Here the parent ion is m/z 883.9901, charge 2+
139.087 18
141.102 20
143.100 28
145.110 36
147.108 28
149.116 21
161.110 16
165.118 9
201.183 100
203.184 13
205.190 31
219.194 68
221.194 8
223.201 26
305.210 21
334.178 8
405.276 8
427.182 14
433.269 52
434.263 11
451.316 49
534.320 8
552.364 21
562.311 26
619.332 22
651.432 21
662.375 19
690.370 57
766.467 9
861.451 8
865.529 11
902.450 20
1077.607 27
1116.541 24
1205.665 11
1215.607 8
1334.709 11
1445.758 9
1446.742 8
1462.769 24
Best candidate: (itraq8)-QEGAPDVDVTK(itraq8) (near certain, 99%)
Modifications: an iTRAQ 8-plex tag on the N-terminus and an iTRAQ 8-plex tag on K11
Precursor error: -0.9 ppm
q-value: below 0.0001
Order taken from the database: P5-D6
Labelled peaks: 690.37 = b4; 433.27 = b1; 451.32 = y1; 1077.61 = y7; 562.31 = b2; 1116.54 = b8; 619.33 = b3; 305.21 = whole tag; 651.43 = y3; 552.36 = y2; 902.45 = b6; 662.38 = a4; 427.18 = int. PDVD; 1205.67 = y9; 1334.71 = y10; 865.53 = y5; 766.47 = y4; 1215.61 = b9; 405.28 = a1; 534.32 = a2

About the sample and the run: Origin (species): Acanthochromis polyacanthus. Sample details: material: whole brain; time: juvenile, 5 weeks old; extract: protein, tryptic peptides, SCX fractionated; mixed channels: control and elevated CO2 (short-term, long-term, inter-generational) for sensitive and tolerant parental phenotypes. The digest was prepared with trypsin. Note that the instrument was Q Exactive HF.